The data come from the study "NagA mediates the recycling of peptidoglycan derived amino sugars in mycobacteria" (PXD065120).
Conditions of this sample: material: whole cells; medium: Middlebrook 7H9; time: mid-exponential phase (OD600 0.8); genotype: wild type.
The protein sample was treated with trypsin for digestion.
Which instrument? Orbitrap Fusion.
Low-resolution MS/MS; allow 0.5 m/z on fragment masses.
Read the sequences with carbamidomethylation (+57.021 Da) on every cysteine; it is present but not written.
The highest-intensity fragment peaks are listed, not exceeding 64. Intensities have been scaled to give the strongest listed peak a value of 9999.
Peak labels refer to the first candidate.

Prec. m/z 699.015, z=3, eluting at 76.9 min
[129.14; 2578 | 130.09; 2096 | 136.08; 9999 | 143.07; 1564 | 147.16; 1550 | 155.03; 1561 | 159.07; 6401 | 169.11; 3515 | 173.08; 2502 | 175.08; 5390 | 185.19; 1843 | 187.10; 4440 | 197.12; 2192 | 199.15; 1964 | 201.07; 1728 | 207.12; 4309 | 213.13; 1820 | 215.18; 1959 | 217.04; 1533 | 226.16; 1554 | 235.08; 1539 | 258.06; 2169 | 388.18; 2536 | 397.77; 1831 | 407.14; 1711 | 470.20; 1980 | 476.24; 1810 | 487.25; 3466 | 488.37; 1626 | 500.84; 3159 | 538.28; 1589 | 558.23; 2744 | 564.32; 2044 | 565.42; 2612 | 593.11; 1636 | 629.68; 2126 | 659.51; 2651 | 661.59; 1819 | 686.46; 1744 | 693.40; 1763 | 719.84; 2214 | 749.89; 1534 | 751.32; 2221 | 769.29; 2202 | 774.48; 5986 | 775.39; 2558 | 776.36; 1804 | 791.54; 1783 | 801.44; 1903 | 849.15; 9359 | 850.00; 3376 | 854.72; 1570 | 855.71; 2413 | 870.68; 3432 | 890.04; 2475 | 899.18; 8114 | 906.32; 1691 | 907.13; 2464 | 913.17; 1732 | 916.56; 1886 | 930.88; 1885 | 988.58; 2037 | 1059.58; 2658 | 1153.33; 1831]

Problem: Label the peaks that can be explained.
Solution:
- 175.08: y1
- 388.18: y4
- 487.25: y5
- 558.23: y6
- 659.51: y7
- 774.48: y8
- 988.58: y10
- 1059.58: y11
- 187.10: b2
- 661.59: b13^2+
- 769.29: b15^2+
- 854.72: b17^2+
- 890.04: b18^2+
- 169.11: b2-H2O
- 916.56: b19-H2O^2+
- 159.07: a2
- 538.28: a5
- 136.08: Y immonium

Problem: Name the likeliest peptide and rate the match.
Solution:
  SVSEYNLATAADVDTAVAAAR: secure, 99%